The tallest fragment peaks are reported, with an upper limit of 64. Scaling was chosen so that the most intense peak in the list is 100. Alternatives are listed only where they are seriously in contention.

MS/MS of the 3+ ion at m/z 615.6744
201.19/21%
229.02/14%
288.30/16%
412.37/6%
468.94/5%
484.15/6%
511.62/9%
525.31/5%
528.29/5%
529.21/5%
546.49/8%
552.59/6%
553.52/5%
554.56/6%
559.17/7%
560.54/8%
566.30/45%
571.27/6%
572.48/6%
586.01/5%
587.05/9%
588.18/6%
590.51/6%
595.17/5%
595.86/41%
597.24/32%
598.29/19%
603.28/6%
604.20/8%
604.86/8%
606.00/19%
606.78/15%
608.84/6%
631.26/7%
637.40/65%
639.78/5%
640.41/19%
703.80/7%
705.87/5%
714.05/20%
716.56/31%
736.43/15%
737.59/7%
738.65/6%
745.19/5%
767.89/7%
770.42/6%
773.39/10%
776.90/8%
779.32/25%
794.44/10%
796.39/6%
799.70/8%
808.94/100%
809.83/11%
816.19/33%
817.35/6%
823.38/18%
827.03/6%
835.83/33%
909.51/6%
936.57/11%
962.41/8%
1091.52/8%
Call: DIANPLATILSVAMM[+15.9949]LR
Chance of being right: 0.55
Other candidates: DIANPLATILSVAM[+15.9949]MLR, 0.35
Ions assigned (first sequence): 201.19: a2+ | 288.30: y2+ | 412.37: y7++ | 468.94: y8++ | 525.31: y9++ | 546.49: b11-H2O++ | 566.30: y4+ | 595.86: b12-H2O++ | 604.86: b12++ | 637.40: y5+ | 640.41: b13++ | 705.87: b14++ | 716.56: y13++ | 736.43: y6+ | 737.59: y6+ iso1 | 770.42: b15-H2O++ | 773.39: y14++ | 779.32: b15++ | 796.39: b8+ | 808.94: y15++ | 823.38: y7+ | 827.03: b16-H2O++ | 835.83: b16++ | 909.51: b9+ | 936.57: y8+

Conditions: Organisms in this study: Bathymodiolus thermophilus and Bathymodiolus azoricus. Recorded for this sample: material: gill tissue. The enzyme used for digestion was trypsin. Low-resolution MS/MS; allow 0.5 m/z on fragment masses.